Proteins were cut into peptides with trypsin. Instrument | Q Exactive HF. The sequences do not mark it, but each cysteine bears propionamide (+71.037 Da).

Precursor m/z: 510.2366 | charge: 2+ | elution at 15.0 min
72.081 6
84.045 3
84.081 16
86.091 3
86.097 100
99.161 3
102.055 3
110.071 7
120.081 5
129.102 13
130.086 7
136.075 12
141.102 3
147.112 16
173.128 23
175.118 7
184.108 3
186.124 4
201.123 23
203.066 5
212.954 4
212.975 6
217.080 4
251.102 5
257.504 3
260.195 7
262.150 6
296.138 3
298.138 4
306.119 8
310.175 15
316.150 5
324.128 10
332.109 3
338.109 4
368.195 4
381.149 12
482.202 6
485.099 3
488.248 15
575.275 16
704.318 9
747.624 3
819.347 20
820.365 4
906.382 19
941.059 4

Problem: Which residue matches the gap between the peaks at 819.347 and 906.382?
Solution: The gap is 87.035, which matches serine (S), residue mass 87.032.

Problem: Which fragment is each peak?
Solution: 175.12 y1+ +R; 262.15 y2+ +S; 488.25 y4+ +PE; 575.28 y5+ +S; 704.32 y6+ +Q[Deamidated]; 819.35 y7+ +D; 906.38 y8+ +S; 201.12 b2+ +IS; 316.15 b3+ +D; 298.14 b3-H2O+; 173.13 a2+; 203.07 SD internal; 217.08 Q[Deamidated]S internal; 332.11 SDQ[Deamidated] internal; 84.05 Imm-E-H2O; 86.10 Imm-L/I; 102.06 Imm-E

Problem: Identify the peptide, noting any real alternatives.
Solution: ISDQ[Deamidated]SPESR, probability 0.99

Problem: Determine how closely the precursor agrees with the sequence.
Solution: The expected m/z is 510.2356, making the error +1.9 ppm.

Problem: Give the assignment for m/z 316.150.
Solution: The ion b3+ accounts for m/z 316.150: the first 3 residues (ISD), charge 1+.